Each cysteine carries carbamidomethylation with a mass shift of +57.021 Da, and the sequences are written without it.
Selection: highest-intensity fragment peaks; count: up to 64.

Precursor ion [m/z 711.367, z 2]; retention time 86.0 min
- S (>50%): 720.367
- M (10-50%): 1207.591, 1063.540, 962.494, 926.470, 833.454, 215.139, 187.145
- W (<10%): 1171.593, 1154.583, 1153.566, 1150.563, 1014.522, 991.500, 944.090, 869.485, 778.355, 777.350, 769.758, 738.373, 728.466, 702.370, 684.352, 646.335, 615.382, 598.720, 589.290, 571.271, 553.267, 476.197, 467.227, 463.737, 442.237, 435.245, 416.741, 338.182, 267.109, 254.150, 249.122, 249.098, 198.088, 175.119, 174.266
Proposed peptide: LTGSTEIPGVEYR (prob. 0.99)
Modified residues: none
Molecular formula: C62H100N16O22
Theoretical neutral mass: 1420.7198 Da
Matched intensity: 66%
Backbone bonds with an ion: 9 of 12
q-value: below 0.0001
Protein match: Universal stress protein Aq_178 (aq_178, O66565)
Residues: 78-90
Taxon: Aquifex aeolicus
Observed mass: 1420.719 Da
Order not fixed by the main ion series: L1-T2, P8-V10
Labelled peaks:
175.119: y1
187.145: a2
215.139: b2
254.150: b3-H2O
338.182: y2
442.237: b5-H2O
467.227: y3
571.271: b6-H2O
589.290: b6
684.352: b7-H2O
702.370: b7
720.367: y6
833.454: y7
962.494: y8
1063.540: y9
1150.563: y10
1207.591: y11

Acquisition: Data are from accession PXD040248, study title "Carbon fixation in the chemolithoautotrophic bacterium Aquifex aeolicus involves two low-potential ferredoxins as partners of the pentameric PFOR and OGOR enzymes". Organism: Aquifex aeolicus. Conditions of this sample: strain: VF5; material: cells; medium: SME mineral medium with H2/CO2 and thiosulfate; time: late exponential phase; extract: soluble fraction. The protease used was trypsin. Data were collected with HCD fragmentation on Q Exactive.